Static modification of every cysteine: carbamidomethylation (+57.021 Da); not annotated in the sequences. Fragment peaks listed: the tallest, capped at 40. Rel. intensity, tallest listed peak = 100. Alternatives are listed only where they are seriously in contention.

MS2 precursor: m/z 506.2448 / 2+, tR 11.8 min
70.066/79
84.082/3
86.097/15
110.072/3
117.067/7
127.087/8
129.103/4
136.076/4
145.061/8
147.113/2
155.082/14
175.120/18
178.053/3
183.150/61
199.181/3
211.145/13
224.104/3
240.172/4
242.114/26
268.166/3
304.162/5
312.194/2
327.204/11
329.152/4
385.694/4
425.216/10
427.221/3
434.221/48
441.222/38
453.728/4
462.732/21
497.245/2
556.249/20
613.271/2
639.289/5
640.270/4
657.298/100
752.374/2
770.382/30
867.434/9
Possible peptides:
#1 SGPITDHER	99%
Mods: none
Calculated mass: 1010.4781 Da
Cleavages seen: 8 of 8
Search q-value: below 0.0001
Organism: Gibberella zeae
Observed mass: 1010.475 Da
Residues whose order the peaks leave open: none
Ion assignments:
- 657.298: y5
- 70.066: Imm-P
- 183.150: int. PI-28
- 434.221: y7^2
- 441.222: y3
- 770.382: y6
- 242.114: b3
- 462.732: y8^2
- 556.249: y4
- 175.120: y1
- 86.097: Imm-L/I
- 155.082: int. GP
- 211.145: int. PI
- 425.216: y7-18^2
- 867.434: y7
- 145.061: b2
- 127.087: int. GP-28
- 117.067: a2
- 639.289: y5-18
- 304.162: y2
- 640.270: y5-17
- 453.728: y8-18^2
- 385.694: y6^2
- 329.152: y5^2
- 110.072: Imm-H
- 427.221: int. PITD
- 224.104: b3-18
- 268.166: int. GPI
- 312.194: int. PIT
- 497.245: precursor-18^2
- 752.374: y6-18

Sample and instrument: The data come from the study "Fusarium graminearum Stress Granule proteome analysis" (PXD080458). In terms of species, the sample is from Fusarium graminearum. The sample: extract: stress granule-enriched fraction. The sample was digested using trypsin. Note that the instrument was Q Exactive.